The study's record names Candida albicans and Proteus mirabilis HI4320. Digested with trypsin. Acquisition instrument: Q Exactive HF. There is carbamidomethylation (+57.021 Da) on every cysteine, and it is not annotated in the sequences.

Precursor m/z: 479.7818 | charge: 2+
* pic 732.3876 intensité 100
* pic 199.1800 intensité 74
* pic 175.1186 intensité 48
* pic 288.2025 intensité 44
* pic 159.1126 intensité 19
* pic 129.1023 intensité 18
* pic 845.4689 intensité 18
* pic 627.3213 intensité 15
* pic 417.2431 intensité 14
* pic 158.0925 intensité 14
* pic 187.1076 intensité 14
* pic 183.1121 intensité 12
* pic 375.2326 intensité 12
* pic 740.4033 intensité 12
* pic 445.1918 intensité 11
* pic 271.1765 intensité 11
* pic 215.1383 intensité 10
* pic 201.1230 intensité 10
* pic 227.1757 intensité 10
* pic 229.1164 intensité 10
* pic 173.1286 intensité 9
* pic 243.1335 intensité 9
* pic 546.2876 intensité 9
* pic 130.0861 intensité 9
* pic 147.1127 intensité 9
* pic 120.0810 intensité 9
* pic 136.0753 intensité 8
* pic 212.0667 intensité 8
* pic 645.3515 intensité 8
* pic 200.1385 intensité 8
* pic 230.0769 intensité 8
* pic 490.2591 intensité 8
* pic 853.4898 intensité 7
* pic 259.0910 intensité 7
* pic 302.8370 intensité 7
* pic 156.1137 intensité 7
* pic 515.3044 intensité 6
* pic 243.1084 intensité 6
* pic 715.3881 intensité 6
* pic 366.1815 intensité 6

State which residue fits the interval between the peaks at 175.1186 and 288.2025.
Peak-to-peak difference 113.0839; matches leucine or isoleucine (L/I), residue mass 113.0841.

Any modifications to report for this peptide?
No, nothing to report.

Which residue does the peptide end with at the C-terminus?
Arginine (R)

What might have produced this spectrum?
LLSDIELR (high)

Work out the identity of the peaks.
- 158.0925: y1-NH3+
- 173.1286: int LS-CO
- 175.1186: y1+
- 183.1121: int LS-H2O
- 199.1800: a2+
- 201.1230: int LS
- 215.1383: int IE-CO
- 227.1757: b2+
- 229.1164: int DI
- 243.1335: int IE
- 271.1765: y2-NH3+
- 288.2025: y2+
- 417.2431: y3+
- 445.1918: int SDIE
- 645.3515: y5+
- 732.3876: y6+
- 845.4689: y7+

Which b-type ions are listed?
b2.

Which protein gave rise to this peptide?
DUF4132 domain-containing protein (PMI0561, B4ESQ1, Proteus mirabilis), residues 490 to 497.

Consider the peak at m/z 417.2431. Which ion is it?
The peak at m/z 417.2431 comes from y3+, that is, the last 3 residues (ELR), charge 1+.

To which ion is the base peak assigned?
m/z 732.3876 = y6+; the last 6 residues (SDIELR), charge 1+.